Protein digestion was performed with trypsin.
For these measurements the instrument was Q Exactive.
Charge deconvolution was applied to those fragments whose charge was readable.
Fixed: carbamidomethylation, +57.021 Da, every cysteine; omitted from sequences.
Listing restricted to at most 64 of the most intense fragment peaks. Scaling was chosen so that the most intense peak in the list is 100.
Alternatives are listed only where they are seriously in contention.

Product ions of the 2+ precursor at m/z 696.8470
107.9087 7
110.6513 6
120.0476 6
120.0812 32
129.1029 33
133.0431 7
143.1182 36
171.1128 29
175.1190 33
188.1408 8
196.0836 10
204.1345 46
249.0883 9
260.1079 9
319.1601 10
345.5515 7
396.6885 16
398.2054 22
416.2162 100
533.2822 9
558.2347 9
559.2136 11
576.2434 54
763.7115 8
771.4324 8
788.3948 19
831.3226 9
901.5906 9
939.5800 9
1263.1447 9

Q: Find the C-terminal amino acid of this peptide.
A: Residue: lysine (K).

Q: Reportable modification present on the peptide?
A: Yes, the peptide bears oxidation on M3.

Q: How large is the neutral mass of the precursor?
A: Taking the proton mass 1.00728 off the m/z and then multiplying by 2 gives 1391.679 Da.

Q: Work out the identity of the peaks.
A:
204.1345 → y2
319.1601 → y3
416.2162 → y4
576.2434 → y5
788.3948 → y7
171.1128 → b2
129.1029 → y1-H2O
398.2054 → y4-H2O
558.2347 → y5-H2O
559.2136 → y5-NH3
143.1182 → a2
249.0883 → int(M[+15.9949]T)
260.1079 → int(VC)
133.0431 → immonium C(cam)

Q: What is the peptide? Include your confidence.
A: GLM[+15.9949]TSVLVCPDGK
Chance of being right: 99%
Not ruled out: none found

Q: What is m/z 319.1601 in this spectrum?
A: m/z 319.1601 is due to y3, that is, the last 3 residues (DGK), charge 1+.

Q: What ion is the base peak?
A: It is y4 at m/z 416.2162: the last 4 residues (PDGK), charge 1+.

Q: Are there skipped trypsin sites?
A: No missed cleavages.

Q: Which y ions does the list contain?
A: y2, y3, y4, y5 and y7.